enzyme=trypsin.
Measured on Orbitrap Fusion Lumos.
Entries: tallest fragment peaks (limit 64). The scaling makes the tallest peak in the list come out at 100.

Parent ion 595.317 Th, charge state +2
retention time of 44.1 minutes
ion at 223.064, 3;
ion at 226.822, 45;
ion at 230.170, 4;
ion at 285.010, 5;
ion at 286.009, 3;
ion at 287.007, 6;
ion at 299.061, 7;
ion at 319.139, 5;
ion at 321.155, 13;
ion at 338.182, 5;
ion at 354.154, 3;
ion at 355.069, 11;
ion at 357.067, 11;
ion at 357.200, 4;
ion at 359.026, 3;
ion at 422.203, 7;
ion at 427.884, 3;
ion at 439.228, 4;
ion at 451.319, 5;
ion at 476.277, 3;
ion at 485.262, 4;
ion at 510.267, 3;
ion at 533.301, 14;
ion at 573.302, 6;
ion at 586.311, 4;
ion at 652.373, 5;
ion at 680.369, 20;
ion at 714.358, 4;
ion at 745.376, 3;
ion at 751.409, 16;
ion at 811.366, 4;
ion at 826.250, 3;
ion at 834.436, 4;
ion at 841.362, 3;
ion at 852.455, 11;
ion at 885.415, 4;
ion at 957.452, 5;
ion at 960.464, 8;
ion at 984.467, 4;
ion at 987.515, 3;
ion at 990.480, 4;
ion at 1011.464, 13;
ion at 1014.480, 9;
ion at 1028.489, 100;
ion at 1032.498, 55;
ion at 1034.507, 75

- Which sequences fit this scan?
  (+304.21)-GNGFATYR, probability 0.99

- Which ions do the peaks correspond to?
  338.182 y2 | 439.228 y3 | 510.267 y4 | 714.358 y6 | 476.277 b2 | 533.301 b3 | 680.369 b4 | 751.409 b5 | 852.455 b6 | 321.155 y2-NH3 | 422.203 y3-NH3 | 811.366 y7-NH3 | 834.436 b6-H2O | 652.373 a4 | 586.311 p-H2O(2+) | 319.139 internal-NGF

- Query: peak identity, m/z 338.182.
  m/z: 338.182 | Ion: y2 | Description: the last 2 residues (YR), charge 1+

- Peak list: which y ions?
  y2, y3, y4 and y6.